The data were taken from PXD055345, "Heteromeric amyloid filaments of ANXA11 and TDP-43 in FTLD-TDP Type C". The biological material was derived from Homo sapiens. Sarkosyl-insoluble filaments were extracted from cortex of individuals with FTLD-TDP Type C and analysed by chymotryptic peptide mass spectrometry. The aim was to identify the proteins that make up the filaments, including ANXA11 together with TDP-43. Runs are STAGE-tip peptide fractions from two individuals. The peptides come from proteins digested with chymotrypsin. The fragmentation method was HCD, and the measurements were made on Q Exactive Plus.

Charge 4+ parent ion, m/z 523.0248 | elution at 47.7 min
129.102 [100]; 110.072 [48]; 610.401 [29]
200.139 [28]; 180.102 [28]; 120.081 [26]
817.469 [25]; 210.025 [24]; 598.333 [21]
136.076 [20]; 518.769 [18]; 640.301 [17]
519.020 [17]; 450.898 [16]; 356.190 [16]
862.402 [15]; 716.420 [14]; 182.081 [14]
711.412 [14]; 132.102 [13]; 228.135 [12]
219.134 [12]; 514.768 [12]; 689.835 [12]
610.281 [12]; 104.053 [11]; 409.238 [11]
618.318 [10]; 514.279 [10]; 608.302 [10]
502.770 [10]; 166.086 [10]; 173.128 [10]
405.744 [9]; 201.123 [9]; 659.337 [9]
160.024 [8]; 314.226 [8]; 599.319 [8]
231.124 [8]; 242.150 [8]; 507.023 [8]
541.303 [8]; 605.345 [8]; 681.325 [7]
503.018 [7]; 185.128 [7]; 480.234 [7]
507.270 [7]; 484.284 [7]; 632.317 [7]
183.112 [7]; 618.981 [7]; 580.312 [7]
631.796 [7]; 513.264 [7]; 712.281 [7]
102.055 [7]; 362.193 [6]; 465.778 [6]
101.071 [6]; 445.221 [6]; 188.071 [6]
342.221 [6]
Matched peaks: y1 at 132.10 | y2 at 219.13 | y3 at 356.19 | y4 at 484.28 | y5 at 598.33 | y6 at 711.41 | y7++ at 405.74 | y10++ at 541.30 | y11++ at 605.35 | b11++ at 640.30 | b12++ at 689.84 | y2-H2O at 201.12 | y5-H2O at 580.31 | b11-NH3++ at 631.80 | b12-NH3++ at 681.33 | prec-CH4SO++++ at 507.02 | prec-NH3++++ at 518.77 | imm E at 102.06 | imm M at 104.05 | imm H at 110.07 | prec-CH4SO++++ 13C at 507.27 | prec-NH3++++ 13C at 519.02
Hits: {"KMEESM[+15.9949]KKAAEVLNKHSL": "tentative, 60%", "KM[+15.9949]EESMKKAAEVLNKHSL": "tentative, 40%"}
These differ only in where the modification sits.
Species: Homo sapiens
Observed mass: 2088.070 Da